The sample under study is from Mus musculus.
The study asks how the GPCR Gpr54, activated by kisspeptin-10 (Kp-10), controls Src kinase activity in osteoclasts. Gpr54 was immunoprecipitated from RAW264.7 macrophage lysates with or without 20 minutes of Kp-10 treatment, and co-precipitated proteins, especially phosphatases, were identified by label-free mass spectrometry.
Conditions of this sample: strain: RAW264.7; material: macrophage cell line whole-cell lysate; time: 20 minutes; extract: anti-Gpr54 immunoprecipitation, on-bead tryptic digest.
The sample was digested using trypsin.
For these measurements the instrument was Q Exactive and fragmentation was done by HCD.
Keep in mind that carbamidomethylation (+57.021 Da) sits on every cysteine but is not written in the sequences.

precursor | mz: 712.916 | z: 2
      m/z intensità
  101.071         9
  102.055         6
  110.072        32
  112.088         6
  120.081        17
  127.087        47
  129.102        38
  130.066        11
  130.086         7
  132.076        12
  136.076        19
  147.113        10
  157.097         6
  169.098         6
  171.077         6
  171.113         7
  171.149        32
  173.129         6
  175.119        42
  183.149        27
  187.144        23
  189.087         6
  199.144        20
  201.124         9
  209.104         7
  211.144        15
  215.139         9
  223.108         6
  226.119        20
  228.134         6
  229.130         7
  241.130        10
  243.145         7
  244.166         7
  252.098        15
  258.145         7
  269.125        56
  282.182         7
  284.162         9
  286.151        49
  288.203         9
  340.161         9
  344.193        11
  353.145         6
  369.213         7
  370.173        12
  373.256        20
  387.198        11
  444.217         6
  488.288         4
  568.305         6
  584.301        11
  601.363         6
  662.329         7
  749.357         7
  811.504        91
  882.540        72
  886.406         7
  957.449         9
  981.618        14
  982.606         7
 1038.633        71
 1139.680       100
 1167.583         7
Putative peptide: NK(carb)TGVAPIIDVVR
Confidence in the match: 50%
Could also be: (carb)-NKTGVAPIIDVVR (confidence 40%)
Positional isomers that this scan does not fully resolve.
Species: Mus musculus; Measured neutral mass: 1423.817 Da
Peak identities (best match): y11 (1139.680); y7 (811.504); y8 (882.540); y10 (1038.633); b2-NH3 (269.125); b2 (286.151); y1 (175.119); internal GV-CO (129.102); internal VV-CO (171.149); internal PI-CO (183.149); internal VV (199.144); y3 (373.256); internal PI (211.144); y9 (981.618); b3-NH3 (370.173); b3 (387.198); internal TGV (258.145); internal VA (171.113); internal API (282.182); internal GVA (228.134); y5 (601.363); immonium R-NH3 (112.088); internal AP (169.098); b4 (444.217); internal GV (157.097); y4 (488.288)